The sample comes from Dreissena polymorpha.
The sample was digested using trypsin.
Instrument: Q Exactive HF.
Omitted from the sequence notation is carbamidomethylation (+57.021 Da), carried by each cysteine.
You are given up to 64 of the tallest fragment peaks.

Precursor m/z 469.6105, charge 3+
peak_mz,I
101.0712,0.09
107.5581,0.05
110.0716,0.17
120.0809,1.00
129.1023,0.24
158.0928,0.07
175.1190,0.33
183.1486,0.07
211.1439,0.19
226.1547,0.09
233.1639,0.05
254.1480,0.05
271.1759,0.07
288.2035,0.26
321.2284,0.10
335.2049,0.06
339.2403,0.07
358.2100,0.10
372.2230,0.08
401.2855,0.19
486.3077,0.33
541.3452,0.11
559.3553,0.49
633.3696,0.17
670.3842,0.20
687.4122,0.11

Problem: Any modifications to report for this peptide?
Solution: No modifications to list.

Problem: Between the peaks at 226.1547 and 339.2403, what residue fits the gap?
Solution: The distance between the peaks is 113.0856, which fits the residue mass of leucine or isoleucine (L/I), 113.0841.

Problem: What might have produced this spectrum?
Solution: KPLFFSQGTLLR
Conf.: 99%

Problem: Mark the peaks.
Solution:
m/z 101.0712: Imm-Q
m/z 120.0809: Imm-F
m/z 158.0928: y1-NH3
m/z 175.1190: y1
m/z 183.1486: int(PL-CO)
m/z 211.1439: int(PL)
m/z 226.1547: b2
m/z 271.1759: y2-NH3
m/z 288.2035: y2
m/z 321.2284: b3-H2O
m/z 335.2049: y6-H2O 2+
m/z 339.2403: b3
m/z 358.2100: int(PLF)
m/z 401.2855: y3
m/z 486.3077: b4
m/z 541.3452: y5-H2O
m/z 559.3553: y5
m/z 633.3696: b5
m/z 670.3842: y6-NH3
m/z 687.4122: y6

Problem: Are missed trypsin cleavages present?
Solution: No, none.